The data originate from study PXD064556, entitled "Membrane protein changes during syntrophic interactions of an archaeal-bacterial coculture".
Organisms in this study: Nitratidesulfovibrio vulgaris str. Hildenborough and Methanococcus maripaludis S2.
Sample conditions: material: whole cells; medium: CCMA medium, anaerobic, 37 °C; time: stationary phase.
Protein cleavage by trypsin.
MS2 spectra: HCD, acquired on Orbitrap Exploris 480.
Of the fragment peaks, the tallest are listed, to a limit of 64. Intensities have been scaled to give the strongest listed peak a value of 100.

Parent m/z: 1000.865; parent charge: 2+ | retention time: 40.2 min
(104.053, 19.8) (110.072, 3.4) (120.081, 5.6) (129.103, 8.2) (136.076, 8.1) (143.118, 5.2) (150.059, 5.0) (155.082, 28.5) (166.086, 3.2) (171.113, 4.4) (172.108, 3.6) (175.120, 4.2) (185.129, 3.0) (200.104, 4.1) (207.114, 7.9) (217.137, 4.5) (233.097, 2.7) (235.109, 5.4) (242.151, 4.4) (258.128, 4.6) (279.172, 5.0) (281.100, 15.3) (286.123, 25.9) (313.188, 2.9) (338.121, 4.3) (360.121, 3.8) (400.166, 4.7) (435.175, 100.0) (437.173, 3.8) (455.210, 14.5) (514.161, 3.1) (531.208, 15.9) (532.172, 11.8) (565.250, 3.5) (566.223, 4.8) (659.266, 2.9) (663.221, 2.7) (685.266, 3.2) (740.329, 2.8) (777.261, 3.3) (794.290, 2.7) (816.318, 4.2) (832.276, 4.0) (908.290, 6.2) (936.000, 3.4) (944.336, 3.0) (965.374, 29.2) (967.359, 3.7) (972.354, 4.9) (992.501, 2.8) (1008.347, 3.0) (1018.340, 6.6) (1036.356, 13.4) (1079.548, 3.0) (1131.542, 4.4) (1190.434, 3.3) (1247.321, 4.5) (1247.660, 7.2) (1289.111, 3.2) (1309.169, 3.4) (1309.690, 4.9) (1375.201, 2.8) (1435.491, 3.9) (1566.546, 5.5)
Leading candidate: GAPDMGDM[+15.9949]GGMPGMGGMPGMM
Conf.: unlikely, 35%
Not ruled out: GAPDMGDMGGM[+15.9949]PGMGGMPGMM (unlikely, 25%); GAPDM[+15.9949]GDMGGMPGMGGMPGMM (unlikely, 25%)
Measured neutral mass: 1999.715 Da
Peak assignments for the leading candidate: 435.175 -> y4+ | 965.374 -> y10+ | 155.082 -> internal-PG | 286.123 -> internal-GMP | 104.053 -> immonium M | 531.208 -> internal-PGMGGM | 281.100 -> y2+ | 1036.356 -> b11+ | 1018.340 -> b11-H2O+ | 1566.546 -> b17+ | 150.059 -> y1+ | 972.354 -> b11-CH4SO+ | 400.166 -> internal-PGMGG | 338.121 -> y3+ | 1190.434 -> b13+